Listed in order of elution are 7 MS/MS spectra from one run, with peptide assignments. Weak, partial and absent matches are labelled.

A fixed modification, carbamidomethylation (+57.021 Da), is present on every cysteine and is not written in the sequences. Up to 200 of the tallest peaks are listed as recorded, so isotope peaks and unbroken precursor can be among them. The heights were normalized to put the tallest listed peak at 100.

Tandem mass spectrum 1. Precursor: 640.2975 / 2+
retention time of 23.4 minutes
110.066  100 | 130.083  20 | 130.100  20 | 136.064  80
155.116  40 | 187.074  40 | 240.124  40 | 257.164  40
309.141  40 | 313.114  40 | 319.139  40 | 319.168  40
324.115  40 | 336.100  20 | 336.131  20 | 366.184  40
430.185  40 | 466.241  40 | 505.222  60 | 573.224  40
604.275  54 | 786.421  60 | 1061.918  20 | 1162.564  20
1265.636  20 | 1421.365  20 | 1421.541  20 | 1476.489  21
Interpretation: GDASVM(ox)VVGEGDK, probability 90%
Modifications: oxidation on M6; Monoisotopic mass: 1278.5762 Da; Matched intensity: 27%
Matched peaks:
ion	m/z
y5	505.222
y6	604.275
y3	319.168
b4-H2O	313.114
b5	430.185
y9-H2O^2	466.241
y1-NH3	130.083

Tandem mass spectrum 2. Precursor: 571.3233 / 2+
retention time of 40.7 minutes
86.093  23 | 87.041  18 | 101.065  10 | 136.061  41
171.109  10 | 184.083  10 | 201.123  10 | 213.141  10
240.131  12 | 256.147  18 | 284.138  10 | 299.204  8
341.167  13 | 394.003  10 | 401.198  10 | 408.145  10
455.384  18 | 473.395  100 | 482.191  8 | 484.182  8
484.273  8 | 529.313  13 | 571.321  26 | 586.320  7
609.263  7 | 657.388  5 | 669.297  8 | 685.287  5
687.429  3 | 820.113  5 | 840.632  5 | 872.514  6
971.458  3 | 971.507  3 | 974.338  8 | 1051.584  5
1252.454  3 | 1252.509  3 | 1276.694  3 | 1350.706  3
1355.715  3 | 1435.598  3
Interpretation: GLVNATGPWVK, probability 75%
Matched peaks:
ion	m/z
precursor^2	571.321
y4	529.313
b2	171.109
y5	586.320
y9	971.507

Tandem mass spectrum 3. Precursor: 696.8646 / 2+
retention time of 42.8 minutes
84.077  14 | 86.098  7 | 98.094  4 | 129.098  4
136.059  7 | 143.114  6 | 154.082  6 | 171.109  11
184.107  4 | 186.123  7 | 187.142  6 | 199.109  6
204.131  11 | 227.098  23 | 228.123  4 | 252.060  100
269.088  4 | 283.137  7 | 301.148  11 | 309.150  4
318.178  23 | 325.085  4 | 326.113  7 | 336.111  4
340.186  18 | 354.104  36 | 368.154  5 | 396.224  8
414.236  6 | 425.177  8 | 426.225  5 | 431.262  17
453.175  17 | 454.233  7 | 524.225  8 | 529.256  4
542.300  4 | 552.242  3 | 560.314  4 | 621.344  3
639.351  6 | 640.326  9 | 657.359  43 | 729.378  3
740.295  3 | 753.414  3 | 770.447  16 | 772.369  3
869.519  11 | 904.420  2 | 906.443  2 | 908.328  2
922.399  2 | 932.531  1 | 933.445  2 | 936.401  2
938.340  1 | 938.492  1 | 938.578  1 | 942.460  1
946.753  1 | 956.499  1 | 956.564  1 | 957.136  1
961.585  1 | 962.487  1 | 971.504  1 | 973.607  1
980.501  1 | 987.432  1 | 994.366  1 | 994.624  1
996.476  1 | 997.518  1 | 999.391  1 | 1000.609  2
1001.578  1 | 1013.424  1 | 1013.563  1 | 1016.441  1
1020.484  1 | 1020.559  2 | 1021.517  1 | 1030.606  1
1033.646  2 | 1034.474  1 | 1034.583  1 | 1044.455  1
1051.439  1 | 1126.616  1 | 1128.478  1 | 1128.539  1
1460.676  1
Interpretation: no confident match

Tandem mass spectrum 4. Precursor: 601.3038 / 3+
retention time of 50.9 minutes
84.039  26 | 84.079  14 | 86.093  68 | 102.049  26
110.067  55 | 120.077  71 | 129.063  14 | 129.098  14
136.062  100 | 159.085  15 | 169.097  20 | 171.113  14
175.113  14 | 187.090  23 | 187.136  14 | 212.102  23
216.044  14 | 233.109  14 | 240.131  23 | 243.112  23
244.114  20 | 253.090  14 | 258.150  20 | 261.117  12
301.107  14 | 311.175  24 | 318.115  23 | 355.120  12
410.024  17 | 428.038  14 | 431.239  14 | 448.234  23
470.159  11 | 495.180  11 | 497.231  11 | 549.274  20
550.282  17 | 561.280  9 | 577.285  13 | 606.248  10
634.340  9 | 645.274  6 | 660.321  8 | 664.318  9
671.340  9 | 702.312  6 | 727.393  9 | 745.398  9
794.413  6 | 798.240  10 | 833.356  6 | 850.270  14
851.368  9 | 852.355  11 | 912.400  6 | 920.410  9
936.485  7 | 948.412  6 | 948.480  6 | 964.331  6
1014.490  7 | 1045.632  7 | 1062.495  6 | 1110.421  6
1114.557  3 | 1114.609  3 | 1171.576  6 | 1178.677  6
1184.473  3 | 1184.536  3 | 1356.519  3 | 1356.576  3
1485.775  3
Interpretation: no reliable match

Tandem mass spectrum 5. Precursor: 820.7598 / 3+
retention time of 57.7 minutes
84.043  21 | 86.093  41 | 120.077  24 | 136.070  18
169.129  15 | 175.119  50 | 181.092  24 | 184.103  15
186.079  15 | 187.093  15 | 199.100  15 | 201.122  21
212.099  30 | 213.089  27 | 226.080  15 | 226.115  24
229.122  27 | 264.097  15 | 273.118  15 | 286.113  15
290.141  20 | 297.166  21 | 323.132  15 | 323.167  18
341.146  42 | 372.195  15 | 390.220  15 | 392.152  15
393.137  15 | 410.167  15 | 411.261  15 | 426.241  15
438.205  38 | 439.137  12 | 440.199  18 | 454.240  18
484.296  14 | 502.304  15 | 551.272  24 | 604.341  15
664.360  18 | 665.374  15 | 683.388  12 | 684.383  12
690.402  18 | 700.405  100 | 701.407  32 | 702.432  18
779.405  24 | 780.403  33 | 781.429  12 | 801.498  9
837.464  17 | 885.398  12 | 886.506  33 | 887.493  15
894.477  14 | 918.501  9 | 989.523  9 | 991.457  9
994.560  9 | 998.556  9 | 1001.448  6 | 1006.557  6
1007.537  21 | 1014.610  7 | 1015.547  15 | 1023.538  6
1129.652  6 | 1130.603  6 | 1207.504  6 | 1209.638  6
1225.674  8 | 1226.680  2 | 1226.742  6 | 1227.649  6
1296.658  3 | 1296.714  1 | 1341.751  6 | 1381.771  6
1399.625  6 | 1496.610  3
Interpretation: unassigned

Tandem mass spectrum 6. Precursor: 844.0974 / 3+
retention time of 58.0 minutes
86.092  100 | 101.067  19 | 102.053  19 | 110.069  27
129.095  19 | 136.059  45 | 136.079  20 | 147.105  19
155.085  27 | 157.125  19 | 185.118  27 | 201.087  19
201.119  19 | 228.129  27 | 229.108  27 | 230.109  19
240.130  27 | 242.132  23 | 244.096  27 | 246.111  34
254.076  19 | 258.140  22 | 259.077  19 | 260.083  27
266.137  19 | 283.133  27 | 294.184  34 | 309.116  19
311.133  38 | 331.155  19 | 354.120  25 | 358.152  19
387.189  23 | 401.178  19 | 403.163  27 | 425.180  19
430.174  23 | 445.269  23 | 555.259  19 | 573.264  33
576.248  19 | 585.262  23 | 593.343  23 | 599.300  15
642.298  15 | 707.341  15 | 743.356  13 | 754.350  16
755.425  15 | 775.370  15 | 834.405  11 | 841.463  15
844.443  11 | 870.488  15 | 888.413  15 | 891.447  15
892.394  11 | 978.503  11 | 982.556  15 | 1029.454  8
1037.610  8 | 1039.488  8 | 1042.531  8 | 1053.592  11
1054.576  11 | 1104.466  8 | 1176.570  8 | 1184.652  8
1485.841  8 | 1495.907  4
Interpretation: unassigned

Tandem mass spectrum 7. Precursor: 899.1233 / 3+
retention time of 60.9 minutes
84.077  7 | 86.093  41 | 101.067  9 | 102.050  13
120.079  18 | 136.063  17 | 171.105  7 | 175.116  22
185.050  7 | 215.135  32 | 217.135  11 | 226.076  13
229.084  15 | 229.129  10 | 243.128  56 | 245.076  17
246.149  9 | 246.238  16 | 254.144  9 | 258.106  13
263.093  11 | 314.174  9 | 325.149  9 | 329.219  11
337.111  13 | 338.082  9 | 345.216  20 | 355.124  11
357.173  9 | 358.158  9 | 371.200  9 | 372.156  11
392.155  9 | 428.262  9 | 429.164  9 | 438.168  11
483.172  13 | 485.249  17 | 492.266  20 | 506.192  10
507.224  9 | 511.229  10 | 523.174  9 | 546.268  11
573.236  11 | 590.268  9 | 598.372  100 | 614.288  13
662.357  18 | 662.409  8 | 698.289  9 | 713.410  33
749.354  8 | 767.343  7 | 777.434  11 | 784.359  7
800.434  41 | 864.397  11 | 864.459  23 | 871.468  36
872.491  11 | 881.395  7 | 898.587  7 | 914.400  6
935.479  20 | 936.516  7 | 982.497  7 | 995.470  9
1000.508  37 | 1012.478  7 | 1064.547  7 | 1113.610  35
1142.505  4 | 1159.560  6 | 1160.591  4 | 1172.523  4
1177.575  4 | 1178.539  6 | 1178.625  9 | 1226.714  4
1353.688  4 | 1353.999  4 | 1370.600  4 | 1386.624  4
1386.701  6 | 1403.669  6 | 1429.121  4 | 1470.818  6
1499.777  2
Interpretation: no peptide assigned
Several fragments fit a peptide of similar m/z: IENQEGLNNFDEILEASDGIM(ox)VAR (3+, m/z 898.44): y1 175.116, b3 357.173, y4 492.266, y6 662.357, b9 1012.478, y11 1177.575

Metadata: Proteolytic enzyme: trypsin.